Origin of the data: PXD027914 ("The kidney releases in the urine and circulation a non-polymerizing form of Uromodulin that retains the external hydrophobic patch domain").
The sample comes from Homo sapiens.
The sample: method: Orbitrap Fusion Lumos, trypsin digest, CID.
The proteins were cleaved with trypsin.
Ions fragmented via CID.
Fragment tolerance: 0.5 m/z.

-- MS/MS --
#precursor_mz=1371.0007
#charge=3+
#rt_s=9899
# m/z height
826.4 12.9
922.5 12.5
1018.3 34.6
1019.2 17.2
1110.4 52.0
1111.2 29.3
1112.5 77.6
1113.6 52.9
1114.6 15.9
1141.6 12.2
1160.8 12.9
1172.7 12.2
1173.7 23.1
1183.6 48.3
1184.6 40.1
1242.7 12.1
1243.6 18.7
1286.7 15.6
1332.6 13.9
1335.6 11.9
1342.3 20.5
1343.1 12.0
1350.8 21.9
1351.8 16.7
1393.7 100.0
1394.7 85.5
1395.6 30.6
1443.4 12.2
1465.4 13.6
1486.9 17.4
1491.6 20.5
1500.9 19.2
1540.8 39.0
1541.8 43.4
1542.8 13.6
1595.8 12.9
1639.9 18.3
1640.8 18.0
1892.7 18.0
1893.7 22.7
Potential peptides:
  GIFFDKN[Deamidated]VSMSSEC[Carbamidomethyl]STTPSPGIQVFPIAPSFADTFLSK - low
  GIFFDKNVSMSSEC[Carbamidomethyl]STTPSPGIQ[Deamidated]VFPIAPSFADTFLSK - very low
These differ only in where the modification sits.
Assignments, assuming the first: 922.5 -> b8, 1018.3 -> y19^2, 1110.4 -> y21^2, 1112.5 -> y10, 1113.6 -> y10+i, 1160.8 -> y22^2, 1172.7 -> b22^2, 1183.6 -> y11, 1184.6 -> y11+i, 1393.7 -> y13, 1394.7 -> y13+i, 1491.6 -> b28-NH3^2 or b28-H2O^2, 1540.8 -> y14, 1541.8 -> y14+i, 1639.9 -> y15, 1640.8 -> y15+i, 1892.7 -> b17, 1893.7 -> b17+i